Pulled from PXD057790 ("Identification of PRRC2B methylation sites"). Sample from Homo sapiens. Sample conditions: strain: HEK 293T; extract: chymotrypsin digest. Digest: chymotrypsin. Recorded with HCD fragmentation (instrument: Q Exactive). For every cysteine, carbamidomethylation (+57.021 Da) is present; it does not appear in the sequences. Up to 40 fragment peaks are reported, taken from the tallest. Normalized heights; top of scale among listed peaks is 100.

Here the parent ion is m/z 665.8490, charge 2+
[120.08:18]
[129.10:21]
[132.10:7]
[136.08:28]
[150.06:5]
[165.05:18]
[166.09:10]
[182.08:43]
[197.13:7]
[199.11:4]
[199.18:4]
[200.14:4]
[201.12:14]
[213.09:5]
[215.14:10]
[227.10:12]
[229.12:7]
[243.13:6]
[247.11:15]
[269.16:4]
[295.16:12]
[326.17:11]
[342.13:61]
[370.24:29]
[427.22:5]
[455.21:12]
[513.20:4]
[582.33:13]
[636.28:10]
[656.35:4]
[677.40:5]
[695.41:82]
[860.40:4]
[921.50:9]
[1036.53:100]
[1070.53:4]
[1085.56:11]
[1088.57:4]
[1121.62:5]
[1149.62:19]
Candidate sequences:
  KGLAPDLPEDLY (confident)
Mods: none
Theoretical neutral mass: 1329.6816 Da
Precursor mass error: +1.4 ppm
Share of listed intensity explained: 74%
Backbone bonds with an ion: 6 of 11
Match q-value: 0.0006
Protein: Small ribosomal subunit protein uS15 (RPS13, P62277)
Protein positions: 78-89
Species: Homo sapiens
Order not shown by the fragments: K1-A4, P5-D6, P8-E9
Assigned peaks:
[120.08:18] = ?
[129.10:21] = ?
[132.10:7] = ?
[136.08:28] = imm(Y)
[150.06:5] = ?
[165.05:18] = ?
[166.09:10] = ?
[182.08:43] = y1
[197.13:7] = ?
[199.11:4] = internal-PE-CO
[199.18:4] = ?
[200.14:4] = ?
[201.12:14] = internal-DL-CO
[213.09:5] = internal-PD
[215.14:10] = ?
[227.10:12] = internal-PE
[229.12:7] = internal-DL
[243.13:6] = ?
[247.11:15] = ?
[269.16:4] = ?
[295.16:12] = y2
[326.17:11] = internal-PDL
[342.13:61] = internal-PED
[370.24:29] = b4
[427.22:5] = ?
[455.21:12] = internal-DLPE
[513.20:4] = ?
[582.33:13] = b6
[636.28:10] = y5
[656.35:4] = ?
[677.40:5] = b7-H2O
[695.41:82] = b7
[860.40:4] = ?
[921.50:9] = b9
[1036.53:100] = b10
[1070.53:4] = ?
[1085.56:11] = ?
[1088.57:4] = ?
[1121.62:5] = a11
[1149.62:19] = b11